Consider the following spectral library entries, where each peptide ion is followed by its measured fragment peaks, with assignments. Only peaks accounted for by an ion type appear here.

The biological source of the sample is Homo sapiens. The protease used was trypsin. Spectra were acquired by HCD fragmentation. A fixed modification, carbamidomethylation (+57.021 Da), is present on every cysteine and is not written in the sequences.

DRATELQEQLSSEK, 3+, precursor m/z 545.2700
-----
* 129.103 13 (y1-H2O+)
* 130.087 7 (y1-NH3+)
* 147.113 16 (y1+)
* 201.124 9 (internal LS)
* 217.082 3 (internal SE)
* 240.098 10 (internal QE-H2O)
* 242.150 6 (internal LQ)
* 255.109 3 (b2-NH3+)
* 258.109 8 (internal QE)
* 258.145 5 (y2-H2O+)
* 272.137 4 (b2+)
* 276.157 6 (y2+)
* 353.183 4 (internal ELQ-H2O)
* 363.189 16 (y3+)
* 371.192 3 (internal ELQ)
* 426.211 4 (b4-H2O+)
* 432.209 3 (y4-H2O+)
* 444.219 8 (b4+)
* 450.220 40 (y4+)
* 458.235 3 (internal RATE)
* 563.304 27 (y5+)
* 573.264 100 (b5+)
* 658.351 11 (a6+)
* 668.334 5 (b6-H2O+)
* 673.346 4 (y6-H2O+)
* 674.337 15 (y6-NH3+)
* 686.348 44 (b6+)
* 691.362 15 (y6+)
* 802.394 9 (y7-H2O+)
* 814.406 22 (b7+)
* 820.406 33 (y7+)
* 931.438 12 (y8-NH3+)
* 943.453 7 (b8+)
* 948.466 7 (y8+)
-----
Chance of being right: 0.90